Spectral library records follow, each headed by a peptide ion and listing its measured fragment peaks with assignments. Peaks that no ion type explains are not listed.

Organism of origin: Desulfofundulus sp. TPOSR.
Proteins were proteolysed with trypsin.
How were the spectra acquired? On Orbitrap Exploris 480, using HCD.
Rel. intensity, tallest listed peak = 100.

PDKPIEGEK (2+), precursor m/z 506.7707
672.359; 100 = y6
129.103; 49 = y1-18
915.483; 37 = y8
800.455; 28 = y7
213.088; 22 = b2
497.765; 13 = precursor-18^2
333.178; 12 = y3
244.130; 12 = int. DK
185.093; 12 = a2
147.114; 12 = y1
341.183; 12 = b3
400.731; 11 = y7^2
462.222; 11 = y4
526.252; 7 = int. PIEGE
130.087; 7 = y1-17
654.351; 6 = y6-18
575.308; 5 = y5
866.423; 5 = b8
323.172; 4 = b3-18
458.243; 4 = y8^2
680.363; 4 = b6
183.150; 3 = int. PI-28
340.188; 3 = int. PIE
444.210; 3 = y4-18
782.446; 3 = y7-18
392.220; 2 = y7-17^2
897.475; 2 = y8-18
336.683; 2 = y6^2
211.145; 2 = int. PI
397.211; 2 = int. PIEG
898.462; 2 = y8-17
258.146; 2 = y2-18
551.323; 2 = b5
438.235; 2 = b4
195.077; 1 = b2-18
468.281; 1 = int. KPIE
662.351; 1 = b6-18
523.329; 1 = a5
848.422; 1 = b8-18
276.159; 1 = y2
391.724; 1 = y7-18^2
101.107; 1 = immonium K
How sure: 99%

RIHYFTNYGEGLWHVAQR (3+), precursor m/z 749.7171
610.345; 100 = y5
796.425; 89 = y6
669.818; 60 = b11^2
473.286; 56 = y4
1152.590; 55 = y10
374.217; 49 = y3
305.676; 40 = y5^2
966.534; 39 = y8
932.481; 37 = b7
466.743; 37 = b7^2
136.076; 35 = immonium Y
744.043; 34 = precursor-17^3
398.715; 32 = y6^2
576.789; 32 = b9^2
110.072; 32 = immonium H
159.092; 31 = immonium W
483.769; 27 = y8^2
1095.557; 23 = b8
1451.714; 23 = b12
175.120; 23 = y1
407.253; 21 = b3
641.306; 21 = b10^2
548.277; 19 = b8^2
1338.635; 19 = b11
570.318; 18 = b4
717.386; 17 = b5
887.931; 17 = b14^2
743.711; 16 = precursor-18^3
726.357; 16 = b12^2
1281.599; 15 = b10
457.737; 14 = b7-18^2
818.433; 14 = b6
661.305; 13 = b11-17^2
909.514; 12 = y7
400.715; 12 = b6-18^2
390.201; 11 = y6-17^2
658.330; 10 = y11^2
1423.720; 9 = a12
120.081; 9 = immonium F
568.278; 9 = b9-17^2
303.179; 8 = y2
409.722; 8 = b6^2
937.966; 8 = b15^2 13C
1315.672; 7 = y11
632.795; 7 = b10-17^2
593.320; 7 = y5-17
937.470; 6 = b15^2
1037.516; 6 = y17-17^2
324.148; 6 = int. WH
285.664; 6 = b4^2
187.072; 6 = int. GE
455.262; 5 = y7^2
542.323; 5 = a4
539.279; 5 = y9-18^2
1067.554; 5 = a8
359.199; 5 = b5^2
112.087; 5 = immonium R-17
879.422; 4 = b14-17^2
779.394; 4 = y6-17
407.156; 4 = int. YGEG
567.790; 4 = y10-18^2
800.424; 4 = b6-18
216.100; 3 = int. TN
278.116; 3 = int. NY
717.856; 3 = b12-17^2
How sure: 99%

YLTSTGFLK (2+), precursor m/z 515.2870
136.076; 100 = immonium Y
753.419; 56 = y7
249.161; 46 = a2
129.103; 19 = y1-18
866.499; 12 = y8
652.379; 11 = y6
147.115; 10 = y1
277.159; 10 = b2
120.082; 10 = immonium F
565.347; 6 = y5
260.201; 6 = y2
130.088; 5 = y1-17
506.288; 4 = precursor-18^2
848.495; 4 = y8-18
735.429; 3 = y7-18
407.273; 3 = y3
How sure: 98%